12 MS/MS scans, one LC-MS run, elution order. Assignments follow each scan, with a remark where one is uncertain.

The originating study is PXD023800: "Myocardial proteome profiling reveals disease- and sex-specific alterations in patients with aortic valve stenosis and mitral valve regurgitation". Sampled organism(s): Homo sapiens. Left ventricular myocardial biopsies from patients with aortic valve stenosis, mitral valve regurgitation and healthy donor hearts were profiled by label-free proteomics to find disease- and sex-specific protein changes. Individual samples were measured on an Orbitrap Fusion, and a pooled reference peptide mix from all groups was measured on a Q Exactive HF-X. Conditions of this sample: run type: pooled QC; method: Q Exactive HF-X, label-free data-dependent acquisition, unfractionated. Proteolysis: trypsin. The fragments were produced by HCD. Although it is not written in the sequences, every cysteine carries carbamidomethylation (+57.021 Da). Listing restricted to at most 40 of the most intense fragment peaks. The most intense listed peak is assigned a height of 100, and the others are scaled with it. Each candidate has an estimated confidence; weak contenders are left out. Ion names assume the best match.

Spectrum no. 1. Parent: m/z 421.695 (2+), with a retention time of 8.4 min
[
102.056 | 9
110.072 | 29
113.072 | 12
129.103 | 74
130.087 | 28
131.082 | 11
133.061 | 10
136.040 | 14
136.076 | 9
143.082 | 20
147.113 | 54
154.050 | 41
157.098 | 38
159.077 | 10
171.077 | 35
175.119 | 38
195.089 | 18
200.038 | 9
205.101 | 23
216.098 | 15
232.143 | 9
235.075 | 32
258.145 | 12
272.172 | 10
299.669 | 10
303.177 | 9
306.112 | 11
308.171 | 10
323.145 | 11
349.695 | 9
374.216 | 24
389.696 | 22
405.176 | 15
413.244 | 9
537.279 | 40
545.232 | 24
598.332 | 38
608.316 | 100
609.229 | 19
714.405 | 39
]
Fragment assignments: 608.32: y(6); 537.28: y(5); 175.12: y(1); 171.08: b(2)-CH4SO; 235.08: b(2); 374.22: y(4); 389.70: parent-CH4SO(2+); 405.18: b(4)-CH4SO; 306.11: b(3); 303.18: y(3); 136.08: immonium Y
Putative peptide: SM(+15.99)AYAGAR
Estimated probability: 99%
Could also be: -
Species: Homo sapiens

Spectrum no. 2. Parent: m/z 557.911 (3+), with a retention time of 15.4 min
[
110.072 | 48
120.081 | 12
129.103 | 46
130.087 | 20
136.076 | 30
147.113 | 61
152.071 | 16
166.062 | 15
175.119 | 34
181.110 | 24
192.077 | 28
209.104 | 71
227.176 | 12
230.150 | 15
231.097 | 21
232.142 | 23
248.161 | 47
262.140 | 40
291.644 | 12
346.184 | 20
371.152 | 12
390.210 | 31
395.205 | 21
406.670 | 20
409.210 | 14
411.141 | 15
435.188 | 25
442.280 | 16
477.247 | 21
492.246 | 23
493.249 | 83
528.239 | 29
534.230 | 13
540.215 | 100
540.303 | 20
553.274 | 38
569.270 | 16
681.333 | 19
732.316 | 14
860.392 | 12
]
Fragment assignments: no ion series assigned
Putative peptide: no reliable match

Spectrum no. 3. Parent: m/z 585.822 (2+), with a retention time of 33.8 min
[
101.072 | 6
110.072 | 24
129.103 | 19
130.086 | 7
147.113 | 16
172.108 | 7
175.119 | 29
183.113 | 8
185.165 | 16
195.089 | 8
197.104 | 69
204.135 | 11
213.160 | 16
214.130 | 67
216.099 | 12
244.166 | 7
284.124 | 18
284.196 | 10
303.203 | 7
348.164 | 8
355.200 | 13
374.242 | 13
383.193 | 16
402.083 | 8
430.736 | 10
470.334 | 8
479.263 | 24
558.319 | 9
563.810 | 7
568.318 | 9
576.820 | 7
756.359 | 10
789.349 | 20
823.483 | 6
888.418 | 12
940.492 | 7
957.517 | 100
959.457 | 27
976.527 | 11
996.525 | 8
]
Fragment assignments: 957.52: y(8); 197.10: b(2)-NH3; 214.13: b(2); 175.12: y(1); 479.26: y(8)(2+); 430.74: y(7)(2+); 996.53: b(9); 348.16: y(2)-NH3; 576.82: parent-H2O(2+); 940.49: y(8)-NH3
Putative peptide: GRPPPTVTW(+3.99)R
Estimated probability: 40%
Could also be: something else, probability 60%

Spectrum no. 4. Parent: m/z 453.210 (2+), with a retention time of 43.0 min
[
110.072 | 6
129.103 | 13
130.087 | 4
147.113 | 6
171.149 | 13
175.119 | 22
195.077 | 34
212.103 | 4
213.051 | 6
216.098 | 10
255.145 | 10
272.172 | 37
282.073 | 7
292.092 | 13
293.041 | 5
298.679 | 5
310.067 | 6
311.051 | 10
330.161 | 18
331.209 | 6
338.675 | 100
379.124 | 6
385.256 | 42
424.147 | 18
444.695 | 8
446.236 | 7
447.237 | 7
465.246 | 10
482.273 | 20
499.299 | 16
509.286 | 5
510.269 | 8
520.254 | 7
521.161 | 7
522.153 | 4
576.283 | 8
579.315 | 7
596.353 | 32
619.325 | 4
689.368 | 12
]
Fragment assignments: 385.26: y(3); 272.17: y(2); 175.12: y(1); 482.27: y(4)-H2O; 255.15: y(2)-NH3; 444.70: parent-NH3(2+); 521.16: b(5)
Putative peptide: SSACDLPR
Estimated probability: 35%
Could also be: something else, probability 65%

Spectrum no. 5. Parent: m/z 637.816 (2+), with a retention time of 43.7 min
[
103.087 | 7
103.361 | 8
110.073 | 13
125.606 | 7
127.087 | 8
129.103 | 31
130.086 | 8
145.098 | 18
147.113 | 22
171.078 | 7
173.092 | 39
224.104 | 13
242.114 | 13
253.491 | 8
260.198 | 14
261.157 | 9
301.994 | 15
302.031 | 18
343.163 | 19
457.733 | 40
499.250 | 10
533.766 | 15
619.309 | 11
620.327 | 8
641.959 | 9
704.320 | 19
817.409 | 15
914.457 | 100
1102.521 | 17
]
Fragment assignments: 914.46: y(9); 457.73: y(9)(2+); 173.09: b(2); 129.10: y(1)-H2O; 147.11: y(1); 704.32: y(7); 343.16: b(4)-H2O; 145.10: a(2); 817.41: y(8); 242.11: b(3)-H2O; 499.25: y(10)-H2O(2+); 261.16: y(2); 130.09: y(1)-NH3
Putative peptide: ATSTPLGDAAENK
Estimated probability: 99%
Could also be: -
Species: Homo sapiens

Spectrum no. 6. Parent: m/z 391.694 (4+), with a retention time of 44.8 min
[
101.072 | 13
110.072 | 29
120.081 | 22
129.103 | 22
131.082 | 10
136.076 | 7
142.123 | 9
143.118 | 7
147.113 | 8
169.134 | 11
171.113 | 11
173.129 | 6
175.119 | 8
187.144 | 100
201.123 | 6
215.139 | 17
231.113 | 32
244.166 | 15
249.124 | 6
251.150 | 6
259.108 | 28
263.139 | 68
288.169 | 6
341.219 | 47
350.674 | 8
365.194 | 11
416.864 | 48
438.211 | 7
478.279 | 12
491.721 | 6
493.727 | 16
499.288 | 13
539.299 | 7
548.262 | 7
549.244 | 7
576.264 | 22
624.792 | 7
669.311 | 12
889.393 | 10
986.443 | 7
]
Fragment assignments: 187.14: a(2); 263.14: y(2); 416.86: y(12)(3+); 110.07: immonium H; 120.08: immonium F; 576.26: y(11)(2+); 215.14: b(2); 350.67: y(6)(2+); 438.21: int(HDGK); 549.24: int(PGGHAE); 624.79: y(12)(2+)
Putative peptide: TLTPGGHAEHDGKPF
Estimated probability: 80%
Could also be: something else, probability 20%

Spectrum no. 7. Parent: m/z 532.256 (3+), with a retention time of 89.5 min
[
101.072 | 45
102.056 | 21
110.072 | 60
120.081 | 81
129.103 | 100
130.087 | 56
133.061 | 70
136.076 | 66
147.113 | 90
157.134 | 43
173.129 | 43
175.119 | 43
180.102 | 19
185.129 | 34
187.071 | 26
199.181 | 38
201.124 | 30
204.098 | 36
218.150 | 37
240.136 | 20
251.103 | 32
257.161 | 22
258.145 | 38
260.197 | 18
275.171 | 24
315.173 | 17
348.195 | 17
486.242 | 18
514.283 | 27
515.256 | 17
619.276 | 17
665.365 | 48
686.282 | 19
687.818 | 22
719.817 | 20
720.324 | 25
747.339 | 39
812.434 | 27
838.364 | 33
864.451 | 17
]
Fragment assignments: 129.10: y(1)-H2O; 147.11: y(1); 120.08: immonium F; 136.08: immonium Y; 110.07: immonium H; 130.09: y(1)-NH3; 665.37: y(6); 101.07: immonium Q; 157.13: a(2); 258.15: y(2)-NH3; 185.13: b(2); 812.43: y(7); 275.17: y(2); 257.16: y(2)-H2O
Putative peptide: ALS(-18.01)NM(+15.99)MHFGGYIQK
Estimated probability: 20%
Could also be: ALS(-18.01)NMM(+15.99)HFGGYIQK, probability 20%; something else, probability 60%
The peaks do not settle the modification site.

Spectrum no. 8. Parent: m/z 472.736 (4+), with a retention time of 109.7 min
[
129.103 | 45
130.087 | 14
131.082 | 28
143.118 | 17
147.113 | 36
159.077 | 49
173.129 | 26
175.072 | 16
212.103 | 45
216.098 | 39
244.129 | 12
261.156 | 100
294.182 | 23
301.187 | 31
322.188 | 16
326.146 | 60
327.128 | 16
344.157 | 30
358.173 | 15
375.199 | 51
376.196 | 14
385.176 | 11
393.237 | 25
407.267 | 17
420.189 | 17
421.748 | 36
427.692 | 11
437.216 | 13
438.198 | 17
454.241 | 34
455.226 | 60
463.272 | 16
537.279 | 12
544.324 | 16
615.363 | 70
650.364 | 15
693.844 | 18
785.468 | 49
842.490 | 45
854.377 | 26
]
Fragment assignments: 854.38: y(8); 693.84: y(12)(2+); 175.07: a(2); 376.20: y(4); 427.69: y(8)(2+)
Putative peptide: DSVSLTW(+3.99)LKPEHDGGSR
Estimated probability: 35%
Could also be: something else, probability 65%

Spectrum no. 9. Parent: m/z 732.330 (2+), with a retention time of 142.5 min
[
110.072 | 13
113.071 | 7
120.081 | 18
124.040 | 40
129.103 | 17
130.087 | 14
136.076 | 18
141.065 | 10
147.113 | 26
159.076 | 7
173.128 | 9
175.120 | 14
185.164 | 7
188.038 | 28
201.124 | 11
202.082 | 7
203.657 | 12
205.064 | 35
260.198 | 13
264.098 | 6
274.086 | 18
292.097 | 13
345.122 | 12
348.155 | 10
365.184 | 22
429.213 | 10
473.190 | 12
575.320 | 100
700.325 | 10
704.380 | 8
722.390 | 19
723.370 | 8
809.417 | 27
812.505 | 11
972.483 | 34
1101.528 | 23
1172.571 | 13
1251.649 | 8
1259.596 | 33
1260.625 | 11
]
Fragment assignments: 575.32: y(4); 205.06: b(2); 972.48: y(7); 1259.60: y(10); 809.42: y(6); 147.11: y(1); 1101.53: y(8); 365.18: y(2); 722.39: y(5); 120.08: immonium F; 274.09: b(3)-H2O; 136.08: immonium Y; 129.10: y(1)-H2O; 130.09: y(1)-NH3; 1172.57: y(9); 292.10: b(3); 345.12: b(4)-H2O; 429.21: int(PIW(+31.99)); 348.16: y(2)-NH3; 141.07: b(2)-CH4SO; 159.08: int(SA); 264.10: a(3)
Putative peptide: GM(+15.99)SAEYSFPIW(+31.99)K
Estimated probability: 90%
Could also be: -
Species: Homo sapiens

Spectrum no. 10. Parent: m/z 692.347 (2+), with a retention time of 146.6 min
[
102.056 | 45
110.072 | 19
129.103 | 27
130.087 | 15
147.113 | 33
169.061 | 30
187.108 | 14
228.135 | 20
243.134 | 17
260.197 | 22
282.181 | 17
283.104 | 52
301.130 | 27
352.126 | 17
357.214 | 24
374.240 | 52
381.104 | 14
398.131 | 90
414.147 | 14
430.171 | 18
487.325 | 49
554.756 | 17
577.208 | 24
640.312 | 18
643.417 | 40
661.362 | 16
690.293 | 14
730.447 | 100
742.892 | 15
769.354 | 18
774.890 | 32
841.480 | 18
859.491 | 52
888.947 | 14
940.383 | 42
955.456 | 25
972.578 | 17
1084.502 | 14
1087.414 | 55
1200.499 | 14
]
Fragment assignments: 102.06: immonium E; 147.11: y(1); 129.10: y(1)-H2O; 955.46: y(8); 640.31: y(5); 769.35: y(6); 282.18: b(3)-H2O; 130.09: y(1)-NH3; 1084.50: y(9); 187.11: b(2)
Putative peptide: VSLESVEGVW(+3.99)M(+15.99)K
Estimated probability: 40%
Could also be: something else, probability 60%

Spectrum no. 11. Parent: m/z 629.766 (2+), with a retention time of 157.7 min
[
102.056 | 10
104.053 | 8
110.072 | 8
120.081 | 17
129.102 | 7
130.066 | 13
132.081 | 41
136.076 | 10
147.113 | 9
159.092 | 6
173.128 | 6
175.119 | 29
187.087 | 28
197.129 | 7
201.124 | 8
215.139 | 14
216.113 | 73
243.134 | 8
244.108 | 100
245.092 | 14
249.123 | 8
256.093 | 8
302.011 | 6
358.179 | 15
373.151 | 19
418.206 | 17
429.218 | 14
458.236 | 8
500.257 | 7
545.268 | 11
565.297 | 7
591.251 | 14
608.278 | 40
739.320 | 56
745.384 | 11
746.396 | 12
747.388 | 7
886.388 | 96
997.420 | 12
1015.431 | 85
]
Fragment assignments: 244.11: b(2); 886.39: y(6); 1015.43: y(7); 216.11: a(2); 739.32: y(5); 608.28: y(4); 175.12: y(1); 373.15: b(3); 418.21: y(3); 120.08: immonium F; 591.25: y(4)-NH3; 997.42: y(7)-H2O; 102.06: immonium E; 104.05: immonium M; 159.09: immonium W
Putative peptide: GWEFMW(+3.99)NER
Estimated probability: 90%
Could also be: -

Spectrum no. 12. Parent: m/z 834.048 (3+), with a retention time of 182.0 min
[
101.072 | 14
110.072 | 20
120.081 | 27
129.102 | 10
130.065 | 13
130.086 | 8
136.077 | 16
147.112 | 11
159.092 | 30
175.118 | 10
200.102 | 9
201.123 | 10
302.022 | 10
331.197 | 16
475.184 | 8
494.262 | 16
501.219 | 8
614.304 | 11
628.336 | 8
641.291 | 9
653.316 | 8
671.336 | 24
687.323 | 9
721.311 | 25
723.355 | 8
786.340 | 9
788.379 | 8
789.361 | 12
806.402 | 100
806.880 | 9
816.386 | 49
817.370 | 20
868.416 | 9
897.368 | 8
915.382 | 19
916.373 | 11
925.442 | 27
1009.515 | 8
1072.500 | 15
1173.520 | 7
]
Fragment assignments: 159.09: immonium W; 120.08: immonium F; 925.44: y(9); 915.38: b(7); 331.20: y(3); 136.08: immonium Y; 494.26: y(4); 1072.50: y(10); 101.07: a(1); 147.11: y(1); 129.10: y(1)-H2O; 786.34: b(6); 641.29: y(5); 868.42: y(8); 475.18: b(3); 130.09: y(1)-NH3; 897.37: b(7)-H2O
Putative peptide: QW(+31.99)QPDVEWAQQFGGAVM(+15.99)YPSK
Estimated probability: 85%
Could also be: something else, probability 15%
Species: Homo sapiens